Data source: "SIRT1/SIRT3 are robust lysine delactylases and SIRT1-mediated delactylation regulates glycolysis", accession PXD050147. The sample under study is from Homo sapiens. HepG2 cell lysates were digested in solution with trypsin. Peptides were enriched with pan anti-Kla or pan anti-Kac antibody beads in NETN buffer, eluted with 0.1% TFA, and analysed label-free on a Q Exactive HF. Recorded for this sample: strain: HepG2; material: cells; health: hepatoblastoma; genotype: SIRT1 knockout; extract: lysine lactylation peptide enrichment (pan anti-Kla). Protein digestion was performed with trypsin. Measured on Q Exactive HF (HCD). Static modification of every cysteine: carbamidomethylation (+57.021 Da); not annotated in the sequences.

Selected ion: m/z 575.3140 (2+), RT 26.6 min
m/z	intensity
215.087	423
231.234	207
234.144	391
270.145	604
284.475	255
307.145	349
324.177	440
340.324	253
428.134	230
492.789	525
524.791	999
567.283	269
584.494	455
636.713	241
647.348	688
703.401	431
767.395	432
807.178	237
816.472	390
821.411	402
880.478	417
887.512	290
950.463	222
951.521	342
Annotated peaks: 234.144 [y2]; 567.283 [y5]; 767.395 [y6]; 880.478 [y7]; 951.521 [y8]; 524.791 [y9(2+)]; 270.145 [b3]; 703.401 [y6-CH4SO]; 492.789 [y9-CH4SO(2+)]
Potential peptides: {"TPALK[+72.0211]M[+15.9949]SVSK": 0.75}